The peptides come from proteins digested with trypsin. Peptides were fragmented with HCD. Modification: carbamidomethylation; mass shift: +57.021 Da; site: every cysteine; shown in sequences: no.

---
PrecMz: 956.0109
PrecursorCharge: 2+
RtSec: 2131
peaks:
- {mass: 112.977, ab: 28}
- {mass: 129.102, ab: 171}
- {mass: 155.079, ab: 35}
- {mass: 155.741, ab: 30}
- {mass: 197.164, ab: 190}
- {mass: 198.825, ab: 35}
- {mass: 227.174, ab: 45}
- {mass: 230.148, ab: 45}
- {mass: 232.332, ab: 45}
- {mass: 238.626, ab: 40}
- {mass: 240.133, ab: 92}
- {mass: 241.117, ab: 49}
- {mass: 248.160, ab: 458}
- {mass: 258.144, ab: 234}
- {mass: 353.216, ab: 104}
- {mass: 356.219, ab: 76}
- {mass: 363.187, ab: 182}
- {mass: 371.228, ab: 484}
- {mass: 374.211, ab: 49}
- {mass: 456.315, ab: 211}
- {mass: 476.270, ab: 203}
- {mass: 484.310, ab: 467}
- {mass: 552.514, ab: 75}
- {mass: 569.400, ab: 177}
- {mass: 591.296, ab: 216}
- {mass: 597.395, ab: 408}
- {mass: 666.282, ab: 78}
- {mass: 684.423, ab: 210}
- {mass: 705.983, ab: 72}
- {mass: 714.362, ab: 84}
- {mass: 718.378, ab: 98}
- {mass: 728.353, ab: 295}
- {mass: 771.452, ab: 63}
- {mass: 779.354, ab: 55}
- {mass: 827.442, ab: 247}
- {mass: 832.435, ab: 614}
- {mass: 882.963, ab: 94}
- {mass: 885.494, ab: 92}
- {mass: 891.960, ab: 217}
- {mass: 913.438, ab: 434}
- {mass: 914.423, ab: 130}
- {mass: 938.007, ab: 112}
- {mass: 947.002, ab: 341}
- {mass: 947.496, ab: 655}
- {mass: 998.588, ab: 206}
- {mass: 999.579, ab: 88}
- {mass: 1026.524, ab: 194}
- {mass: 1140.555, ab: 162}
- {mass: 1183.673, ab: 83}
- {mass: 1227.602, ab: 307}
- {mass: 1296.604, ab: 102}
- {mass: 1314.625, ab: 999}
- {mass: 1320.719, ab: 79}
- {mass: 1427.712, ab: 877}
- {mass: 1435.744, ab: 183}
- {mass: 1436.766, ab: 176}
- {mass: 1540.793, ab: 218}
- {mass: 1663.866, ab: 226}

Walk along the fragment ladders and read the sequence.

Precursor: m/z 956.0109; charge: 2+; neutral mass: 1910.007 Da.

y series, C-terminal residue first, counted from water plus a proton (19.018):
y2 248.160: +229.142 = maybe K + T; order not shown
y3 363.187: +115.027 = D
y4 476.270: +113.083 = L/I
y5 591.296: +115.026 = D
y6 728.353: +137.057 = H
y8 913.438: +185.085 = maybe A + N, or G + Q; order not shown
y9 1026.524: +113.086 = L/I
y10 1140.555: +114.031 = N
y11 1227.602: +87.047 = S
y12 1314.625: +87.023 = S
y13 1427.712: +113.087 = L/I
y14 1540.793: +113.081 = L/I
Remainder from the last y ion to MH+: 370.22 = unidentified residues

Starting from a proton (1.007), the b series reads from the N-terminus:
b2 258.144: +257.137 = maybe E + K, or R + T; order not shown
b3 371.228: +113.084 = L/I
b4 484.310: +113.082 = L/I
b5 597.395: +113.085 = L/I
b6 684.423: +87.028 = S
b7 771.452: +87.029 = S
b8 885.494: +114.042 = N
b9 998.588: +113.094 = L/I
b11 1183.673: +185.085 = maybe A + N, or G + Q; order not shown
b12 1320.719: +137.046 = H
b13 1435.744: +115.025 = D
b15 1663.866: +228.122 = maybe D + L/I, or E + V; order not shown
MH+ minus water minus the last b ion: 229.14 = maybe K + T; order not shown

From these steps alone: [257.137 Da]LLLSSNL[185.085 Da]HDLD[229.142 Da]. Read L as L or I.

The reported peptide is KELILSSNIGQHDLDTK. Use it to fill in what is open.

The gap of 257.137 is KE, calculated 257.138.
The gap of 185.085 is GQ, calculated 185.080.
The gap of 229.142 is TK, calculated 229.143.
Its calculated mass is 1910.011 Da, and the precursor gives 1910.007.

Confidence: confident
What each peak is:
  129.102 y1-H2O
  227.174 int LI
  230.148 a2
  240.133 b2-H2O
  241.117 b2-NH3
  248.160 y2
  258.144 b2
  353.216 b3-H2O
  356.219 int ELI
  363.187 y3
  371.228 b3
  456.315 a4
  476.270 y4
  484.310 b4
  569.400 a5
  591.296 y5
  597.395 b5
  684.423 b6
  714.362 y13^2
  718.378 b13^2
  728.353 y6
  771.452 b7
  827.442 y15^2
  832.435 b15^2
  882.963 b16^2
  885.494 b8
  891.960 y16^2
  913.438 y8
  947.002 precursor-H2O^2
  947.496 precursor-NH3^2
  998.588 b9
  1026.524 y9
  1140.555 y10
  1183.673 b11
  1227.602 y11
  1296.604 y12-H2O
  1314.625 y12
  1320.719 b12
  1427.712 y13
  1435.744 b13
  1540.793 y14
  1663.866 b15